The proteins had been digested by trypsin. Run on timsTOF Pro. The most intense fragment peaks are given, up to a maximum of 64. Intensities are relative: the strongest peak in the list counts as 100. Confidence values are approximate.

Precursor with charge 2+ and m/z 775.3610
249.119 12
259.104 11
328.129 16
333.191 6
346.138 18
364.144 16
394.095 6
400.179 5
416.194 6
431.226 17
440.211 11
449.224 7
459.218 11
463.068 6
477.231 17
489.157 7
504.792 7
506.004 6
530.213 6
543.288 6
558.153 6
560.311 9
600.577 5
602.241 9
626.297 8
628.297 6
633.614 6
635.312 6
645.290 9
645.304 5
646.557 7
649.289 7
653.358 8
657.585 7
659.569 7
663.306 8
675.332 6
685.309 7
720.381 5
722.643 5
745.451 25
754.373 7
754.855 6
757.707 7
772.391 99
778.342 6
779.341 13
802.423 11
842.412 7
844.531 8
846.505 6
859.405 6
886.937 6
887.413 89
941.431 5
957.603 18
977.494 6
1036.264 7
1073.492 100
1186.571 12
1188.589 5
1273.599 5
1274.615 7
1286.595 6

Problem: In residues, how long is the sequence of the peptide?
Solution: 12 amino acid residues.

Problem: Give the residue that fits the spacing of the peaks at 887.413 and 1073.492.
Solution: With a residue mass of 186.079, tryptophan (W) matches the gap of 186.079.

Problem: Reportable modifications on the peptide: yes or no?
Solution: No reportable modification.

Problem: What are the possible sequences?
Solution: EFSLWDPDQVWK
Estimated probability: 0.99

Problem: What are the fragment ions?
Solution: 333.191 (y2 +WK), 560.311 (y4 +QV), 675.332 (y5 +D), 772.391 (y6 +P), 887.413 (y7 +D), 1073.492 (y8 +W), 1186.571 (y9 +L), 1273.599 (y10 +S), 364.144 (b3 +EFS), 477.231 (b4 +L), 663.306 (b5 +W), 778.342 (b6 +D), 543.288 (y4-17), 754.373 (y6-18), 628.297 (y10-18(2+)), 259.104 (b2-18), 346.138 (b3-18), 459.218 (b4-18), 645.304 (b5-18), 249.119 (a2), 635.312 (a5), 440.211 (int PDQV)

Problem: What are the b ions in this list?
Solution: b3, b4, b5 and b6.